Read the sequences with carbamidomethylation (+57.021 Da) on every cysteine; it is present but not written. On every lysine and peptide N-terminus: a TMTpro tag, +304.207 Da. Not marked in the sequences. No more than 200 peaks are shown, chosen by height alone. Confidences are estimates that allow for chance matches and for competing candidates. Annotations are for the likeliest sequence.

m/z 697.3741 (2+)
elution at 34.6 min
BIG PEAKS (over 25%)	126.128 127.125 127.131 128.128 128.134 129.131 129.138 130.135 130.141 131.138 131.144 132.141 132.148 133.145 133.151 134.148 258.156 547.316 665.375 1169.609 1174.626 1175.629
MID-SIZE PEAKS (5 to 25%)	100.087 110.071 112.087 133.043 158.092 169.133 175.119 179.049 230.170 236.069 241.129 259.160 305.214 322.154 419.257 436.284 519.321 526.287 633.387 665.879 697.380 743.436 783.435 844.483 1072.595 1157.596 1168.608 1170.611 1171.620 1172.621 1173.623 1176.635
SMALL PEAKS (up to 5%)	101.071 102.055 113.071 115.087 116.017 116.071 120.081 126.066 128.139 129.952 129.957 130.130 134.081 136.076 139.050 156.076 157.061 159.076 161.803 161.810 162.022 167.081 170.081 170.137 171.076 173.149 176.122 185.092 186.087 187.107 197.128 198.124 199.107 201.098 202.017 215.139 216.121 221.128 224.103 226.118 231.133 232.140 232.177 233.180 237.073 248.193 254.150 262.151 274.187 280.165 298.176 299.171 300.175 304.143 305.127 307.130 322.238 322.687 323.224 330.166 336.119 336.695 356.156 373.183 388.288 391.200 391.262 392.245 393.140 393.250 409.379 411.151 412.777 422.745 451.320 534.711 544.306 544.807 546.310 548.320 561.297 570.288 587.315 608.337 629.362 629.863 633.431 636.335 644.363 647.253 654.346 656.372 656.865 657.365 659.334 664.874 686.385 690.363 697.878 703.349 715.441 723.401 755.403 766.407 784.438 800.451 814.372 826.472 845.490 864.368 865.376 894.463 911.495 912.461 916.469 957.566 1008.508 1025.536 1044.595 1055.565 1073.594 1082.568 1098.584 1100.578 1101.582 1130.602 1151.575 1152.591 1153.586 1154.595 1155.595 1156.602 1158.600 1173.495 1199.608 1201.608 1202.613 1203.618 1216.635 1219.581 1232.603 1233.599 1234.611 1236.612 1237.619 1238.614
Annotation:
immonium Q	101.07
immonium R-NH3	112.09
reporter ion	126.13
reporter ion	127.13
reporter ion	127.13
reporter ion	128.13
reporter ion	128.13
reporter ion	128.14
reporter ion	129.13
reporter ion	129.14
reporter ion	130.13
reporter ion	130.14
reporter ion	130.14
reporter ion	131.14
reporter ion	131.14
reporter ion	132.14
reporter ion	132.15
reporter ion	133.15
reporter ion	133.15
reporter ion	134.15
y1-NH3	158.09
y1	175.12
y1 isotope	176.12
y2-CH4SO	258.16
y2-CH4SO isotope	259.16
internal-PVT-H2O	280.17
internal-PVT	298.18
y2-H2O	304.14
y2-NH3	305.13
whole tag	305.21
y2	322.15
internal-TLD	330.17
y3-CH4SO	373.18
a1	391.26
b1	419.26
a2	519.32
internal-PVTLD	526.29
b2	547.32
b2 isotope	548.32
y5-CH4SO	587.32
b3	644.36
precursor-CH4SO++	665.38
precursor-CH4SO++ isotope	665.88
y6-CH4SO	686.39
a4	715.44
b4	743.44
y7-CH4SO	783.44
y7-CH4SO isotope	784.44
b5-H2O	826.47
b5	844.48
b5 isotope	845.49
y8-CH4SO	911.50
b6	957.57
a7	1044.60
b7-NH3	1055.57
b7	1072.60
b7 isotope	1073.59
b8-H2O	1201.61
b8-H2O isotope	1202.61
b8-H2O 2nd isotope	1203.62
Leading candidate: NQPVTLDM(ox)R
Match confidence: 99%
Also possible: none in contention
Modified residues: oxidation on M8
Formula: C52[13C]7H101N15[15N]2O19S
Monoisotopic mass: 1392.7356 Da
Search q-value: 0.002
Protein's organism: Homo sapiens
Neutral mass: 1392.734 Da
Order taken from the database: none

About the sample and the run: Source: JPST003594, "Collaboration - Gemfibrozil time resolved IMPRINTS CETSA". Sample source (organism): Homo sapiens. Sample conditions: strain: PC3; fraction: 7. The proteins had been digested by trypsin. Acquisition: HCD on Q Exactive.